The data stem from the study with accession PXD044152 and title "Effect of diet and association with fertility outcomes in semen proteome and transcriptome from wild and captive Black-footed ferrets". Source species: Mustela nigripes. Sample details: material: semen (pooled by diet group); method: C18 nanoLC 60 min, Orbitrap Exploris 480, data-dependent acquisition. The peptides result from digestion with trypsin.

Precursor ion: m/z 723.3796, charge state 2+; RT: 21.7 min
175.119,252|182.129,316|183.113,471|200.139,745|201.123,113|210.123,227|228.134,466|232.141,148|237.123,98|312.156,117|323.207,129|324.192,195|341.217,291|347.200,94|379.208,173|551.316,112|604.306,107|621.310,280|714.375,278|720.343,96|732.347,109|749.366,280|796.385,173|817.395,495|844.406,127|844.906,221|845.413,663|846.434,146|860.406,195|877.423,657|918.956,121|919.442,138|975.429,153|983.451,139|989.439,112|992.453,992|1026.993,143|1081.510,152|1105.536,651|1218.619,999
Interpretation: QVLLDQQNQFGR [99%]
Precursor mass error: +1.6 ppm
Matched intensity: 64%
Protein: Lactotransferrin (LTF, M3YUR9)
Location: 631-642
Precursor neutral mass: 1444.745 Da
Explained peaks: 175.119 = y1; 200.139 = a2; 210.123 = b2-18; 228.134 = b2; 232.141 = y2; 323.207 = b3-18; 324.192 = b3-17; 341.217 = b3; 379.208 = y3; 551.316 = b5-18; 621.310 = y5; 714.375 = p-18^2; 732.347 = y6-17; 749.366 = y6; 860.406 = y7-17; 877.423 = y7; 975.429 = y8-17; 992.453 = y8; 1105.536 = y9; 1218.619 = y10